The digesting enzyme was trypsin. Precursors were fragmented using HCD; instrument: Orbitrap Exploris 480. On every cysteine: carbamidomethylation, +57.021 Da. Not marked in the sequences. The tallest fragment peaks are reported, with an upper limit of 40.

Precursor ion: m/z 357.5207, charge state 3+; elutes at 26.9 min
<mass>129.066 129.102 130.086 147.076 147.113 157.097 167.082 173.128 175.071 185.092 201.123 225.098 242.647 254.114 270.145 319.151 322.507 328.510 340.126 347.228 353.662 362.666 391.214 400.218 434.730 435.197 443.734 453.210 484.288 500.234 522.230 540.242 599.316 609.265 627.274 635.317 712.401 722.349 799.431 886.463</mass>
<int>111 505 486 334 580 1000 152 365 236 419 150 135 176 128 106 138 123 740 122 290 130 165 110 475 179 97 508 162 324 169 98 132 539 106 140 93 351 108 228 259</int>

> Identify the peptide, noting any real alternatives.
#1 SPSSLDHSIK	very strong

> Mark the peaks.
147.113,y1
347.228,y3
484.288,y4
242.647,y4^2+
599.316,y5
712.401,y6
799.431,y7
400.218,y7^2+
886.463,y8
443.734,y8^2+
328.510,y9^3+
185.092,b2
362.666,b7^2+
129.102,y1-18
130.086,y1-17
391.214,y7-18^2+
434.730,y8-18^2+
167.082,b2-18
254.114,b3-18
353.662,b7-18^2+
157.097,a2
147.076,internal SS-28
173.128,internal SL-28
175.071,internal SS
201.123,internal SL
225.098,internal HS
340.126,internal DHS
453.210,internal SLDH
500.234,internal PSSLD